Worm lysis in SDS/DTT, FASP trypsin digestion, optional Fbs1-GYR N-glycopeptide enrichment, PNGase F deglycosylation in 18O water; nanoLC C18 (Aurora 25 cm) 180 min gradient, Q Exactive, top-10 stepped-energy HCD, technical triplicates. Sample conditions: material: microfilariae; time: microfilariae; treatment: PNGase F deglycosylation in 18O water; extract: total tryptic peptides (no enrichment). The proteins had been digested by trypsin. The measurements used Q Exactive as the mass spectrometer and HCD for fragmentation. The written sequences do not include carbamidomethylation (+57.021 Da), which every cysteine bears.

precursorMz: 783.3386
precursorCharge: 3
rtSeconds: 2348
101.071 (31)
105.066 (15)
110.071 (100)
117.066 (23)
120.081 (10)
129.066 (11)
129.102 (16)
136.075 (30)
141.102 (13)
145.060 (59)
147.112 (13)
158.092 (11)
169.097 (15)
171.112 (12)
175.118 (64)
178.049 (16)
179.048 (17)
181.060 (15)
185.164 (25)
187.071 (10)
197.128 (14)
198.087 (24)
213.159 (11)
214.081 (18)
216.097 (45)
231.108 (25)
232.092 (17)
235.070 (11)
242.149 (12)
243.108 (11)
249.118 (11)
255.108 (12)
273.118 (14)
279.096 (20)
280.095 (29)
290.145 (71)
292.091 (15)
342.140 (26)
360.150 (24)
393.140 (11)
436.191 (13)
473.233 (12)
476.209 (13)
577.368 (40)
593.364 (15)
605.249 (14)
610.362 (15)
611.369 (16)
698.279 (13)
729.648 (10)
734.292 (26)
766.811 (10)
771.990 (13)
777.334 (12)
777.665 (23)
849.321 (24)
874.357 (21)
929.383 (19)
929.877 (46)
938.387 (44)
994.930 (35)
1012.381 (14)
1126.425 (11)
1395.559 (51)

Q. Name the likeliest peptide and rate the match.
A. SGSQIQNTHPATNYDEEADDR
Probability: 99%
Close rivals: none

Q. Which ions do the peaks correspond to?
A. imm(H) 110.071; y_2 290.145; y_1 175.118; b_2 145.060; y_12 1395.559; y_16-NH3^2+ 929.877; internal SQ 216.097; y_16^2+ 938.387; y_17^2+ 994.930; imm(Q) 101.071; imm(Y) 136.075; y_6 734.292; b_4-H2O 342.140; b_4 360.150; y_7 849.321; internal SQ-H2O 198.087; a_2 117.066; p-NH3^3+ 777.665; y_15^2+ 874.357; internal YD 279.096; y_16-H2O^2+ 929.383; b_3-H2O 214.081; b_3 232.092; internal PA 169.097; y_5 605.249; y_8 1012.381; y_2-NH3 273.118; internal PA-CO 141.102; y_4 476.209; y_12^2+ 698.279; b_5 473.233; internal QI 242.149; p-H2O^3+ 777.334; y_1-NH3 158.092; internal NYD 393.140; internal QN 243.108; y_9 1126.425; internal AD 187.071; y_13^2+ 766.811

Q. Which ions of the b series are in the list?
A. b2, b3, b4 and b5.

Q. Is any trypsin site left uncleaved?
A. No site was missed.

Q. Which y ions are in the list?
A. y1, y2, y4, y5, y6, y7, y8, y9, y12, y13, y15, y16 and y17.

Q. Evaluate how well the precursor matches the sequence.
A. The error is -0.4 ppm, given a calculated m/z of 783.3389.